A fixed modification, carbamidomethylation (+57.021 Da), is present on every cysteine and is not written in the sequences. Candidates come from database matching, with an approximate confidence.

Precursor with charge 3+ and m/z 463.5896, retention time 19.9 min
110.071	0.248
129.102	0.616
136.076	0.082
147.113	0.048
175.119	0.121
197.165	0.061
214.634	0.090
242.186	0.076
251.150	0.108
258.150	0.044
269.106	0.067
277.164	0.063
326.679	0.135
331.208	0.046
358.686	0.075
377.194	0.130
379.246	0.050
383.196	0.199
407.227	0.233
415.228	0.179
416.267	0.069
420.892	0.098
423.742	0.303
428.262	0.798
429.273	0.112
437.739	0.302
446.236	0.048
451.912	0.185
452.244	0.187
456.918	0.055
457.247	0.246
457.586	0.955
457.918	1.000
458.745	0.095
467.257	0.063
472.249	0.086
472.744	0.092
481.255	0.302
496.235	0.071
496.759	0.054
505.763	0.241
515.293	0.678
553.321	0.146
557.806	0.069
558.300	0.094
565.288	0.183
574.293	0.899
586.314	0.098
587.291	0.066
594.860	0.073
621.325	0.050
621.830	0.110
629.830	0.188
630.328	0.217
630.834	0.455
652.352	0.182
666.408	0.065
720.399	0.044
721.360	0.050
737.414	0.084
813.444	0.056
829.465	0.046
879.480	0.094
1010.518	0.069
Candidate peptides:
- KLHMNLHSPGVR, 99%
Modified residues: none | Formula: C60H101N21O15S | Matched intensity: 66%
Identified fragments: 110.071: imm. H, 175.119: y(1), 214.634: y(4)^2+, 242.186: b(2), 251.150: int(LH), 258.150: y(5)^2+, 269.106: int(HM), 326.679: y(6)^2+, 331.208: y(3), 379.246: b(3), 383.196: y(10)^3+, 420.892: y(11)^3+, 428.262: y(4), 437.739: b(7)^2+, 457.586: precursor-18^3+, 457.918: precursor-17^3+, 472.249: b(8)-18^2+, 472.744: b(8)-17^2+, 481.255: b(8)^2+, 496.235: int(LHMN), 496.759: y(9)-18^2+, 505.763: y(9)^2+, 515.293: y(5), 565.288: y(10)-18^2+, 574.293: y(10)^2+, 621.830: y(11)-18^2+, 630.834: y(11)^2+, 652.352: y(6), 737.414: b(6), 879.480: y(8), 1010.518: y(9)

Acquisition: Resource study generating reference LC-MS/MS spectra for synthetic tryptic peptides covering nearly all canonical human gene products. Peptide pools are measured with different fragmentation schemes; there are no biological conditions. MS2 fragmentation method: HCD. No biological sample was used; the peptides were synthesised.